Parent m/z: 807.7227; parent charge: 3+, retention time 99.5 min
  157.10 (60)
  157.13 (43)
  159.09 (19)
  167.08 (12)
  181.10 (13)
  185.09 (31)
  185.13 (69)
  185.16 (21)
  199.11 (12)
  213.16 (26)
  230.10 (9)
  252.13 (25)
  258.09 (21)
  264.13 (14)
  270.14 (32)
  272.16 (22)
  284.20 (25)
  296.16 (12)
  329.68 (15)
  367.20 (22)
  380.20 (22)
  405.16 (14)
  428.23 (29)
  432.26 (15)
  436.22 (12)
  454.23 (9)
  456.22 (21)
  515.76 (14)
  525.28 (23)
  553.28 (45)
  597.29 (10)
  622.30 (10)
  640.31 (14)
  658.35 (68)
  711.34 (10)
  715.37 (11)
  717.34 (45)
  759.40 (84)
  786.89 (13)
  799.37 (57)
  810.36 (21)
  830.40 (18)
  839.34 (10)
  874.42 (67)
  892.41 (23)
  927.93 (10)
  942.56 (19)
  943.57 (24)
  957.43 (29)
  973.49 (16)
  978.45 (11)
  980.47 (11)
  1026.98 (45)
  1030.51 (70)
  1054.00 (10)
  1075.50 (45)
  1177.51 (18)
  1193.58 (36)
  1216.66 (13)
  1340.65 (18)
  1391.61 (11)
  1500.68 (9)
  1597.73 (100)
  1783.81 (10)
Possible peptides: {"IASPPTAWPC[Carbamidomethyl]FYGVDTPEREK": "almost certain, 99%"}
Elemental formula: C110H161N27O33S; Mass error: -0.3 ppm; Explained intensity: 76%; Bonds covered: 16 of 20; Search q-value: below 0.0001; Species: Ruegeria pomeroyi; Neutral mass: 2420.146 Da
Marked peaks: 157.10 internal GV, 157.13 a2, 159.09 Imm-W, 167.08 internal SP-H2O, 181.10 internal PT-H2O, 185.09 internal SP, 185.13 b2, 199.11 internal PT, 230.10 internal PC[Carbamidomethyl]-CO, 252.13 internal PTA-H2O, 258.09 internal PC[Carbamidomethyl], 270.14 internal PTA, 272.16 b3, 296.16 internal PPT, 329.68 y5^2, 367.20 internal PPTA, 380.20 y6^2, 405.16 internal PC[Carbamidomethyl]F, 432.26 y3, 456.22 internal PTAW, 515.76 y9^2, 553.28 internal PPTAW, 597.29 y10^2, 658.35 y5, 717.34 y18^3, 759.40 y6, 799.37 y13^2, 874.42 y7, 892.41 y14^2, 927.93 y15^2, 973.49 y8, 978.45 y16^2, 1026.98 y17^2, 1030.51 y9, 1075.50 y18^2, 1193.58 y10, 1340.65 y11, 1500.68 y12, 1597.73 y13, 1783.81 y14

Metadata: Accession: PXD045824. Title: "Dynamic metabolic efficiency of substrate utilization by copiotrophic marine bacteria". Species listed for the study: Alteromonas macleodii and Ruegeria pomeroyi DSS-3. Conditions of this sample: strain: DSS-3; material: cells; medium: glucose + acetate. Digest: trypsin. Analysis was carried out on Orbitrap Fusion.